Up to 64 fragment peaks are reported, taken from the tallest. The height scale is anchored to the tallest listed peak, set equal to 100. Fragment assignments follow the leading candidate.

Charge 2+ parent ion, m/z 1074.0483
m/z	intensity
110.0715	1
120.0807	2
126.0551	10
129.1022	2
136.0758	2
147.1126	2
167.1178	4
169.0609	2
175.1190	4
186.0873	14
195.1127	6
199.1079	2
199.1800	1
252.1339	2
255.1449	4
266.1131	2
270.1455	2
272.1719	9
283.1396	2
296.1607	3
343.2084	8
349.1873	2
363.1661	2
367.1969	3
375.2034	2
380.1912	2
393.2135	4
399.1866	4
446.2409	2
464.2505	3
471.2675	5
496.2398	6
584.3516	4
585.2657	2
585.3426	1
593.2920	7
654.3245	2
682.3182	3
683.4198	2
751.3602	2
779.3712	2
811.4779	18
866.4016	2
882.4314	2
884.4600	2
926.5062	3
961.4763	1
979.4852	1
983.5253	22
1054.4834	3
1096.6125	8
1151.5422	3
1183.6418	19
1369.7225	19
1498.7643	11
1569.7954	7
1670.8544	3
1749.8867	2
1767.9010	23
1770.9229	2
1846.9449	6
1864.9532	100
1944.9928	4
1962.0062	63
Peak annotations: 175.1190 -> y1 +R, 272.1719 -> y2 +P, 343.2084 -> y3 +A, 471.2675 -> y4 +Q, 584.3516 -> y5 +L, 683.4198 -> y6 +V, 811.4779 -> y7 +Q, 926.5062 -> y8 +D, 983.5253 -> y9 +G, 1096.6125 -> y10 +I, 1183.6418 -> y11 +S, 1369.7225 -> y12 +W, 1498.7643 -> y13 +E, 1569.7954 -> y14 +A, 1670.8544 -> y15 +T, 1767.9010 -> y16 +P, 884.4600 -> y16²⁺, 1864.9532 -> y17 +P, 1962.0062 -> y18 +P, 186.0873 -> b2 +AN, 283.1396 -> b3 +P, 380.1912 -> b4 +P, 1749.8867 -> y16-H2O, 1846.9449 -> y17-H2O, 1944.9928 -> y18-NH3, 169.0609 -> b2-NH3, 266.1131 -> b3-NH3, 363.1661 -> b4-NH3, 255.1449 -> a3, 167.1178 -> int(PP-CO), 195.1127 -> int(PP), 199.1079 -> int(PT), 252.1339 -> int(PTA-H2O), 270.1455 -> int(PTA), 296.1607 -> int(PPT), 367.1969 -> int(PPTA), 393.2135 -> int(PPPT), 399.1866 -> int(PTAE), 464.2505 -> int(PPPTA), 496.2398 -> int(PPTAE), 585.2657 -> int(PTAEW), 593.2920 -> int(PPPTAE), 682.3182 -> int(PPTAEW)
Peptide: ANPPPTAEWSIGDQVLQAPR, probability 99%
Modified residues: none | Monoisotopic mass: 2146.0807 Da | Precursor mass error: +0.6 ppm | Share of listed intensity explained: 90% | Bonds covered: 18 of 19 | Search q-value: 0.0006

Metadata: The study covers Spodoptera frugiperda and Trichoplusia ni. Sample conditions: strain: Sf21; material: cells; extract: tryptic peptides, high pH reversed-phase prefractionated; method: MaxQuant Andromeda peak list, HCD FTMS. Peptides were generated by digestion with trypsin. The software merged each recognised isotope cluster into one peak at charge 1.